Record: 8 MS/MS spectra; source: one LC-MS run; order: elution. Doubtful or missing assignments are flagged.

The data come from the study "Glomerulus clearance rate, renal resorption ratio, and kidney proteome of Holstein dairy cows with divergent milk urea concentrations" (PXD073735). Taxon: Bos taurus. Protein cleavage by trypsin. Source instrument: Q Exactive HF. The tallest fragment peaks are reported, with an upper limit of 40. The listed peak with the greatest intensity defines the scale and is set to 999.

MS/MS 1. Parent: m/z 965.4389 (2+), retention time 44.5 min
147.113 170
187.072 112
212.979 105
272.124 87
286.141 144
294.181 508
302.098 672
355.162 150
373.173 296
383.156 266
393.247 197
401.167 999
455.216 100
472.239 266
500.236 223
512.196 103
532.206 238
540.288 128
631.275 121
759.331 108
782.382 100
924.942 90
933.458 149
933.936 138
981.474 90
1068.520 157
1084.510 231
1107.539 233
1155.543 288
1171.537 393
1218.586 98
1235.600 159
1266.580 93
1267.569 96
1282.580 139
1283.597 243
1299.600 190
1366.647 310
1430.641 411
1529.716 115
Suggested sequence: VN(deam)GEVMQSSNTNQM(ox)VFK 0.98
Peak assignments:
b4: 401.167
int. N(deam)GE: 302.098
y2: 294.181
y12: 1430.641
y10: 1171.537
y12-64: 1366.647
a4: 373.173
a5: 472.239
b4-18: 383.156
y10-64: 1107.539
y9: 1084.510
b5: 500.236
y3: 393.247
y11: 1299.600
y1: 147.113
y11-64: 1235.600
int. GEV: 286.141
y11-17: 1282.580
y4: 540.288
b6: 631.275
y13: 1529.716
int. GE: 187.072
b7: 759.331
y6: 782.382
b3: 272.124

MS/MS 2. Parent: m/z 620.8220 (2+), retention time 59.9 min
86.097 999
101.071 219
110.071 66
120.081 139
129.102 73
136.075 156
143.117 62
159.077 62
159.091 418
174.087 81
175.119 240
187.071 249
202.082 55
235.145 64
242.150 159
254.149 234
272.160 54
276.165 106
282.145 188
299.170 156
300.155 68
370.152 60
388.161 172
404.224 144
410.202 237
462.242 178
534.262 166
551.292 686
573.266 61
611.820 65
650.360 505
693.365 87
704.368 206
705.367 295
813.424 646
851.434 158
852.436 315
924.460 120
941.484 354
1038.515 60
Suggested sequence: Q(deam)GIQYVFQTR 0.99
Peak assignments:
imm. L/I: 86.097
y4: 551.292
y6: 813.424
y5: 650.360
y7: 941.484
b2: 187.071
y1: 175.119
b4-18: 410.202
imm. Q: 101.071
b3-18: 282.145
y7-18(2+): 462.242
y4-17: 534.262
int. IQ: 242.150
imm. Y: 136.075
int. GIQ: 299.170
y3: 404.224
imm. F: 120.081
y7-17: 924.460
y2: 276.165
b3: 300.155
a2: 159.077
b5-18: 573.266
a3: 272.160

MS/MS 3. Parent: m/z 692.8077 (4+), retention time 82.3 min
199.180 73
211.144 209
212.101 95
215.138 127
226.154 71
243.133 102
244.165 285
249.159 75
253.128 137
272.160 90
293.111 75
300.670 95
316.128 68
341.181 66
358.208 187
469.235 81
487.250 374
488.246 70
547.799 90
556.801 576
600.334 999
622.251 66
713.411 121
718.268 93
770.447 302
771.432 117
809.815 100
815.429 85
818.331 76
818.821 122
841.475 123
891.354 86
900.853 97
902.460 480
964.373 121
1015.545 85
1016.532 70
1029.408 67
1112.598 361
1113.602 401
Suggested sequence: NPWSMDENLMHIS(ph)YEAGILENPK 0.40 or NPWS(ph)MDENLMHISYEAGILENPK 0.35 or NPWSMDENLMHISY(ph)EAGILENPK 0.05 or other 0.20
Peak assignments for the leading candidate:
y5: 600.334
y4: 487.250
y7: 770.447
y2: 244.165
y3: 358.208
int. LE-28: 215.138
y8: 841.475
y6: 713.411
b15(2+): 964.373
int. LE: 243.133
b13-17(2+): 809.815
b2: 212.101
y5(2+): 300.670
y4-18: 469.235
int. YE: 293.111
y2-18: 226.154
y3-17: 341.181

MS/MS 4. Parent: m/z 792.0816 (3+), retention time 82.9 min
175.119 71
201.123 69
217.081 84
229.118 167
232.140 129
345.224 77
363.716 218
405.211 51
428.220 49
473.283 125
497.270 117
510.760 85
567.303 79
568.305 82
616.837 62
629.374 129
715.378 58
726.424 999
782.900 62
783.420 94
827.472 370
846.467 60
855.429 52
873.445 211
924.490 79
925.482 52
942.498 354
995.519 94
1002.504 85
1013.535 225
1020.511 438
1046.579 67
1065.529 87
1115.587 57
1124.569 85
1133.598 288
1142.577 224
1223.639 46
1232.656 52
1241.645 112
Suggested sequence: (ac)-APASKAFTGFIVEADTPGVQIGR 0.80 or APASK(ac)AFTGFIVEADTPGVQIGR 0.05 or other 0.15
Peak assignments for the leading candidate:
y7: 726.424
b10: 1020.511
y8: 827.472
y9: 942.498
b11: 1133.598
y10: 1013.535
y11: 1142.577
y7(2+): 363.716
b9: 873.445
int. VE: 229.118
y6: 629.374
y2: 232.140
y4: 473.283
b5: 497.270
y12: 1241.645
y10-18: 995.519
b10(2+): 510.760
y11-18: 1124.569
b10-18: 1002.504
int. DT: 217.081
b6: 568.305
b11(2+): 567.303
y9-18: 924.490
y3: 345.224
y1: 175.119
int. VE-28: 201.123
b12(2+): 616.837
b7: 715.378
b11-18: 1115.587
b12: 1232.656
b9-18: 855.429
b9-18(2+): 428.220
y12-18: 1223.639

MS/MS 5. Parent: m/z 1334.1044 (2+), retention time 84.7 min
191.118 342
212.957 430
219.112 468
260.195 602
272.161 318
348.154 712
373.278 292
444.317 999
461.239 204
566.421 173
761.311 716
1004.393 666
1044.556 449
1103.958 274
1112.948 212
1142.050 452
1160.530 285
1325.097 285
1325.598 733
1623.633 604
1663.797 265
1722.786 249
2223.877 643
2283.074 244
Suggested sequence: AFELYDQDGNGYIDENELDALLK plus a sodium ion in place of a proton (+21.982 Da), site not determined 0.40 or other 0.60
Peak assignments:
y4: 444.317
parent-17(2+): 1325.598
b6: 761.311
b3: 348.154
b8: 1004.393
b19: 2223.877
b14: 1623.633
y2: 260.195
b2: 219.112
y9: 1044.556
a2: 191.118
y3: 373.278
y20(2+): 1160.530
parent-18(2+): 1325.097
y15: 1663.797
b4: 461.239

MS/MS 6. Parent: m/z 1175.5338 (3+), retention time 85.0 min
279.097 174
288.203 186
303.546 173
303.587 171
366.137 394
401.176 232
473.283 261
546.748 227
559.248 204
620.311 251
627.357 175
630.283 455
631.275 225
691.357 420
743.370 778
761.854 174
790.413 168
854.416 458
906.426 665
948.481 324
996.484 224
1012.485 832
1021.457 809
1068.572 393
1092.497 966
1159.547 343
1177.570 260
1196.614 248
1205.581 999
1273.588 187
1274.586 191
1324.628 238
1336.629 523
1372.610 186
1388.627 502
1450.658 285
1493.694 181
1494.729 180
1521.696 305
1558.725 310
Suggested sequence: REDSAALYDAIMNAGQEEGIDNFGTYAM(ox)NALR via the M+2 peak 0.95 or REDSAALYDAIMNAGQ(deam)EEGIDNFGTYAM(ox)NALR via the M+1 peak 0.05
Peak assignments for the leading candidate:
b11: 1205.581
b10: 1092.497
y9: 1012.485
b9: 1021.457
b7: 743.370
b8: 906.426
b12: 1336.629
y12: 1388.627
y7: 854.416
b6: 630.283
y6: 691.357
y10: 1159.547
y9-64: 948.481
y14: 1558.725
b14: 1521.696
b13: 1450.658
y4: 473.283
y5: 620.311
y12-64: 1324.628
b3: 401.176
b10(2+): 546.748
b5: 559.248
y11 isotope: 1274.586
y11: 1273.588
y2: 288.203
a14: 1493.694
y14-64: 1494.729
y6-64: 627.357
int. YD: 279.097

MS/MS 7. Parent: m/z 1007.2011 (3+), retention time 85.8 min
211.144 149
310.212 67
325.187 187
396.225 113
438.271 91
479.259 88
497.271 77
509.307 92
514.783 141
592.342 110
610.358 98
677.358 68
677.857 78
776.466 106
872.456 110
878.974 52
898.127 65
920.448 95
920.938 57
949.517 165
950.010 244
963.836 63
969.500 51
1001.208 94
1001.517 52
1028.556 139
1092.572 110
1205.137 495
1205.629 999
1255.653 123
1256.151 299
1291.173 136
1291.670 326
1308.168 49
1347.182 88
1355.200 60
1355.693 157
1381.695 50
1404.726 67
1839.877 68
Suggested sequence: not identified

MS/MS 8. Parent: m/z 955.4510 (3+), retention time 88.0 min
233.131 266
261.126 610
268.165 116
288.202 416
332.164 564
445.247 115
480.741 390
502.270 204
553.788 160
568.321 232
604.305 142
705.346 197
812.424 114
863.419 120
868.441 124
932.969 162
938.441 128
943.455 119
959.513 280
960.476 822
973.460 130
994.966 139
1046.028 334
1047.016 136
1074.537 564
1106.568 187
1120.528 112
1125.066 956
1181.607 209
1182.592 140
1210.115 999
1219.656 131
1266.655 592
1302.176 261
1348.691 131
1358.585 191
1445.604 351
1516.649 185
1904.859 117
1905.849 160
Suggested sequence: GTRPGVPFFFLEASD(-h2o)GDEPGTTNSDLR 0.15 or GTRPGVPFFFLEASDGD(-h2o)EPGTTNSDLR 0.15 or GTRPGVPFFFLEASDGDE(-h2o)PGTTNSDLR 0.05 or other 0.65
Peak assignments for the leading candidate:
y9: 960.476
y2: 288.202
y9(2+): 480.741
y14: 1445.604
b9: 959.513
b6: 568.321
y6: 705.346
y13: 1358.585
b10: 1106.568
y15: 1516.649
y18: 1905.849
b10(2+): 553.788
y5: 604.305
b11: 1219.656
b12: 1348.691
y8: 863.419
y9-17: 943.455
b18: 1904.859